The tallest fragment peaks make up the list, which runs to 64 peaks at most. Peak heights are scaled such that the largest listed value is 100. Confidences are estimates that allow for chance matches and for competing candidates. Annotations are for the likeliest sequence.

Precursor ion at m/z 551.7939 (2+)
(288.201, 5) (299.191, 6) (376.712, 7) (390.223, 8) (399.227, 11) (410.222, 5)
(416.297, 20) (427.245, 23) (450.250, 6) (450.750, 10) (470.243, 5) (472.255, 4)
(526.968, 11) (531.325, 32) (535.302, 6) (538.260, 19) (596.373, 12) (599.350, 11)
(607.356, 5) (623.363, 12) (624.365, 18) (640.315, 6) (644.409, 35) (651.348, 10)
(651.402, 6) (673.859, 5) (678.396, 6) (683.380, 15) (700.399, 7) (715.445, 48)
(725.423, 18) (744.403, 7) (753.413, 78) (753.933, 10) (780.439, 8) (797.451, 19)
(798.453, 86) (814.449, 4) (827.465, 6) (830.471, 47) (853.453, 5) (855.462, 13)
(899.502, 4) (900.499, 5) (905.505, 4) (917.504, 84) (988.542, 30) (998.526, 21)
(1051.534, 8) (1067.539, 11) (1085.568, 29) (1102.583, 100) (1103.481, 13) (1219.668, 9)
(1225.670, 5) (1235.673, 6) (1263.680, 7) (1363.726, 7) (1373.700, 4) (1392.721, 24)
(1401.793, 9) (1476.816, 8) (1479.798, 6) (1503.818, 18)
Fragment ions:
y2: 288.201
y3: 416.297
y4: 531.325
y5: 644.409
y6: 715.445
y7: 830.471
y8: 917.504
y9: 988.542
y8-H2O: 899.502
y8-H2O 2+: 450.250
parent: 1102.583
y8-H2O M+1: 900.499
What it could be: {"NASDALDKIR": 0.99}
Elemental formula: C45H79N15O17
Calculated mass: 1101.5778 Da
Precursor error: -4.2 ppm
Bond coverage: 8 of 9
Termini: one end was not made by the enzyme

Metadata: The sample under study is from Homo sapiens. The study asks how hypoxia promotes glycolysis beyond HIF-1-driven transcription of glycolytic enzymes. Rate-limiting glycolytic enzymes were immunoprecipitated from Caco-2 intestinal epithelial cells kept in normoxia or hypoxia (1% O2), and their interactomes were analysed by mass spectrometry. Conditions of this sample: strain: Caco-2; material: cells. Proteins were subjected to digestion with trypsin. Measurements were performed with Q Exactive as the instrument. Fragments with a clear isotope pattern were recalculated as singly charged ions.